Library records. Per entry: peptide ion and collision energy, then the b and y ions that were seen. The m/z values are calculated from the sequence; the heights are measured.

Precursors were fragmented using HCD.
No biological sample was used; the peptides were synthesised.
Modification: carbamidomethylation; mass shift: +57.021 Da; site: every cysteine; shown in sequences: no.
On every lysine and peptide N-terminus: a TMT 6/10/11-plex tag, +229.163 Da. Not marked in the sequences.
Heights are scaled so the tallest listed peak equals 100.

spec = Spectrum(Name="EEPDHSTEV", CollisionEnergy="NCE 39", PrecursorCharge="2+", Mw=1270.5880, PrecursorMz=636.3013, x=[247.129, 359.213, 419.201, 462.717, 488.255, 513.240, 572.267, 577.762, 585.308, 700.335, 837.394, 924.426], abundance=[2, 9, 64, 30, 29, 6, 2, 9, 3, 100, 11, 2], assignment=["y2", "b1", "b5^2", "b6^2", "b2", "b7^2", "y5", "b8^2", "b3", "b4", "b5", "b6"])

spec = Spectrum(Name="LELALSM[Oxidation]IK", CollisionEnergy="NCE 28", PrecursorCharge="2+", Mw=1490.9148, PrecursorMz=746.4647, x=[343.254, 376.276, 472.297, 489.360, 585.381, 656.418, 723.427, 769.502], abundance=[100, 100, 100, 33, 67, 67, 67, 67], assignment=["b1", "y1", "b2", "y2", "b3", "b4", "y4", "b5"])

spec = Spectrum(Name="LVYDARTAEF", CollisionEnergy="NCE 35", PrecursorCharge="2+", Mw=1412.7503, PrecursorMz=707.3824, x=[166.086, 295.129, 312.161, 343.254, 442.323, 474.279, 524.803, 560.322, 605.386, 623.315, 624.843, 694.352, 720.413, 791.450, 972.442, 1071.510], abundance=[8, 3, 4, 61, 33, 13, 4, 4, 10, 2, 12, 100, 76, 6, 7, 10], assignment=["y1", "y2", "y5^2", "b1", "b2", "b6^2", "b7^2", "b8^2", "b3", "y5", "b9^2", "y6", "b4", "b5", "y8", "y9"])

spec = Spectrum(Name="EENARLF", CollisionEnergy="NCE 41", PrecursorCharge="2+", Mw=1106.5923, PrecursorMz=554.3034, x=[166.086, 279.170, 359.213, 415.222, 435.271, 488.255, 506.309, 602.298, 620.352, 673.335, 749.394], abundance=[24, 12, 30, 49, 4, 55, 12, 100, 25, 69, 35], assignment=["y1", "y2", "b1", "b5^2", "y3", "b2", "y4", "b3", "y5", "b4", "y6"])

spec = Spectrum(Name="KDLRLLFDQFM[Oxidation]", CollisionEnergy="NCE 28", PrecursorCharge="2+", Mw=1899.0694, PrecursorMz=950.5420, x=[166.053, 313.122, 441.180, 587.428, 599.408, 672.942, 702.455, 703.276, 730.456, 794.485, 868.019, 1197.808, 1198.629, 1459.904], abundance=[5, 5, 3, 4, 3, 8, 53, 2, 100, 12, 28, 2, 22, 4], assignment=["y1", "y2", "y3", "b1", "b6^2", "b7^2", "b2", "y5", "b8^2", "b9^2", "b10^2", "b6", "y9", "b8"])

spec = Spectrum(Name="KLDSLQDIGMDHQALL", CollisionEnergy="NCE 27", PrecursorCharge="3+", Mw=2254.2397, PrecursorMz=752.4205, x=[132.102, 245.186, 408.273, 444.282, 508.331, 572.361, 581.341, 587.428, 629.874, 686.416, 696.367, 714.927, 780.447, 837.960, 884.429, 906.490, 997.514], abundance=[12, 6, 53, 12, 12, 18, 12, 6, 100, 41, 18, 24, 12, 76, 6, 35, 12], assignment=["y1", "y2", "b3^2", "y4", "b5^2", "b6^2", "y5", "b1", "b7^2", "b8^2", "y6", "b9^2", "b10^2", "b11^2", "y8", "b12^2", "y9"])

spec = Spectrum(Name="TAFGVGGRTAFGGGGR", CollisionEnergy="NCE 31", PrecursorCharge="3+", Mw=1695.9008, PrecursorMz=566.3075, x=[175.119, 232.140, 275.640, 289.162, 331.218, 346.183, 361.683, 402.255, 403.205, 439.733, 468.244, 488.282, 496.755, 538.806, 546.289, 549.323, 550.273, 574.325, 574.800, 606.345, 621.310, 647.859, 648.334, 676.370, 683.852, 704.880, 705.413, 722.358, 733.391, 761.902, 819.456, 1366.698], abundance=[52, 3, 10, 3, 34, 12, 3, 30, 60, 4, 5, 91, 11, 22, 16, 22, 58, 22, 31, 86, 58, 34, 49, 30, 68, 39, 68, 87, 55, 100, 14, 1], assignment=["y1", "y2", "y6^2", "y3", "b1", "y4", "y8^2", "b2", "y5", "y9^2", "y10^2", "b8^2", "y11^2", "b9^2", "y12^2", "b3", "y6", "b10^2", "y13^2", "b4", "y7", "b11^2", "y14^2", "b12^2", "y15^2", "b13^2", "b5", "y8", "b14^2", "b15^2", "b7", "y15"])

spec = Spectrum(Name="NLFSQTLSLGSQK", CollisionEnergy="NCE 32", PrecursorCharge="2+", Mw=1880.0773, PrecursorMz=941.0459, x=[344.213, 376.276, 457.297, 504.334, 591.366, 604.366, 648.388, 691.398, 761.472, 819.456, 848.504, 920.504, 961.588, 1033.588, 1062.636, 1120.620, 1190.694, 1233.704, 1277.726, 1290.725, 1377.758, 1424.795, 1505.816, 1537.879], abundance=[88, 64, 98, 26, 31, 85, 100, 39, 31, 42, 89, 46, 40, 40, 44, 35, 20, 14, 51, 12, 7, 34, 7, 15], assignment=["b1", "y1", "b2", "y2", "y3", "b3", "y4", "b4", "y5", "b5", "y6", "b6", "y7", "b7", "y8", "b8", "y9", "b9", "y10", "b10", "b11", "y11", "b12", "y12"])

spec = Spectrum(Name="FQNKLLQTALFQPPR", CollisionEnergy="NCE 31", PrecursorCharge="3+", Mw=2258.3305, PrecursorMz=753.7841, x=[175.119, 272.172, 369.224, 377.239, 488.803, 497.283, 505.297, 545.345, 601.887, 619.340, 644.352, 665.916, 716.440, 751.958, 757.436, 808.500, 821.006, 828.473, 878.028, 882.035, 929.520, 942.057, 946.064, 1043.117, 1057.579, 1170.663, 1283.747], abundance=[23, 4, 41, 17, 34, 12, 12, 73, 100, 9, 21, 72, 48, 60, 26, 61, 9, 34, 21, 39, 45, 28, 60, 17, 51, 30, 8], assignment=["y1", "y2", "y3", "b1", "b4^2", "y4", "b2", "b5^2", "b6^2", "b3", "y5", "b7^2", "b8^2", "b9^2", "y6", "b10^2", "y12^2", "y7", "y13^2", "b11^2", "y8", "y14^2", "b12^2", "b14^2", "y9", "y10", "y11"])

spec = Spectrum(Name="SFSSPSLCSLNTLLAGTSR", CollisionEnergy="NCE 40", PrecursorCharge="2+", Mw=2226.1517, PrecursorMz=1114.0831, x=[175.119, 262.151, 317.202, 363.199, 420.220, 464.271, 491.257, 523.304, 551.303, 604.341, 638.335, 717.425, 735.387, 795.419, 818.473, 822.419, 932.516, 935.504, 1045.600, 1095.534, 1132.632, 1182.566, 1292.663, 1295.650, 1405.747, 1409.693, 1492.779, 1510.741, 1589.832, 1623.825, 1676.864, 1763.896, 1910.964], abundance=[37, 13, 100, 7, 19, 63, 32, 37, 80, 21, 75, 18, 2, 4, 16, 39, 17, 27, 13, 15, 21, 17, 24, 10, 8, 8, 10, 4, 40, 2, 9, 12, 5], assignment=["y1", "y2", "b1", "y3", "y4", "b2", "y5", "y10^2", "b3", "y6", "b4", "y7", "b5", "y15^2", "y8", "b6", "y9", "b7", "y10", "b8", "y11", "b9", "y12", "b10", "y13", "b11", "y14", "b12", "y15", "b13", "y16", "y17", "y18"])

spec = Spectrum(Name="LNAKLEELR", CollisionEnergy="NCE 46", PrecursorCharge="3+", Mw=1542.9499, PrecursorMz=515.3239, x=[175.119, 288.203, 343.254, 417.246, 443.300, 457.297, 499.842, 508.819, 528.334, 544.337, 546.288, 564.363, 601.359, 628.884, 659.372, 1201.710], abundance=[100, 100, 23, 20, 58, 37, 20, 1, 19, 6, 8, 31, 8, 10, 12, 2], assignment=["y1", "y2", "b1", "y3", "b4^2", "b2", "b5^2", "y6^2", "b3", "y7^2", "y4", "b6^2", "y8^2", "b7^2", "y5", "y8"])

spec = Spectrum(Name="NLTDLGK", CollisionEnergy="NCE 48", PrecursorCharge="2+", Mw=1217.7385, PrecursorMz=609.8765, x=[344.213, 376.276, 433.297, 457.297, 546.381, 558.345, 661.408, 673.372, 762.456, 786.456, 843.477, 875.540], abundance=[100, 20, 29, 21, 26, 7, 7, 40, 5, 3, 2, 2], assignment=["b1", "y1", "y2", "b2", "y3", "b3", "y4", "b4", "y5", "b5", "b6", "y6"])

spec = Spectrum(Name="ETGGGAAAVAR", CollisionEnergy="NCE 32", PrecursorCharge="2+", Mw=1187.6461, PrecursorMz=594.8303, x=[175.119, 246.156, 359.213, 416.262, 460.260, 574.303, 702.362, 729.400, 773.399, 830.448, 844.436, 943.505, 1014.542], abundance=[89, 9, 34, 7, 13, 12, 28, 31, 55, 100, 84, 47, 49], assignment=["y1", "y2", "b1", "y4", "b2", "b4", "b6", "y9", "b7", "y10", "b8", "b9", "b10"])

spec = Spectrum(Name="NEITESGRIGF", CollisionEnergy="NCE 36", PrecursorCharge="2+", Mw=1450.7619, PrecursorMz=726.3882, x=[166.086, 223.108, 336.192, 344.213, 473.256, 492.293, 549.314, 558.796, 586.340, 615.338, 636.346, 643.849, 687.387, 765.389, 816.430, 866.437, 903.462, 960.484, 979.521, 1108.563], abundance=[25, 19, 5, 42, 100, 6, 13, 61, 61, 3, 64, 15, 48, 15, 67, 52, 25, 23, 54, 25], assignment=["y1", "y2", "y3", "b1", "b2", "y4", "y5", "b8^2", "b3", "b9^2", "y6", "b10^2", "b4", "y7", "b5", "y8", "b6", "b7", "y9", "y10"])